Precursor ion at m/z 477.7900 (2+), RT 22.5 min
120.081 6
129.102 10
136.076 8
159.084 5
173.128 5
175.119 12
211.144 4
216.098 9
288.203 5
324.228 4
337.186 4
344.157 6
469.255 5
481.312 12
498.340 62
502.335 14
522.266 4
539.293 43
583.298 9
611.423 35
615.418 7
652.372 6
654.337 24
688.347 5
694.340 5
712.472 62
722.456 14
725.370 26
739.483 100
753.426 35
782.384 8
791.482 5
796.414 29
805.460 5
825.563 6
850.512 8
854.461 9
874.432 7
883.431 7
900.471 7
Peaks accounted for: {"y1": 175.119, "int LP": 211.144, "b2": 216.098, "y2": 288.203, "int LPL": 324.228, "b3": 344.157, "y4-NH3": 481.312, "y4": 498.340, "y5": 611.423, "y6-NH3": 722.456, "y6": 739.483, "y7-NH3": 850.512}
Ranked matches:
1. SQQLPLIR: confident
Modifications: none; Chemical formula: C42H75N13O12; Calculated mass: 953.5658 Da; Error: -0.4 ppm; Bond coverage: 5 of 7; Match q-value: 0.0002; From protein: Clathrin heavy chain (PPAR00522_LOCUS12783, A0A7S0V4E8); Residues: 1448-1455; Neutral mass: 953.565 Da; Residues the ladder does not order: S1-Q2, P5-L6

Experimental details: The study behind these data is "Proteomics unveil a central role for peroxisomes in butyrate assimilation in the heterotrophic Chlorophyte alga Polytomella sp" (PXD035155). The origin of the sample is Polytomella sp. SAG 198.80. Recorded for this sample: strain: SAG 198.80; material: cells; medium: HBP medium with butyrate (1 gC/L); time: exponential growth phase. Digested with trypsin. Which instrument? Q Exactive HF.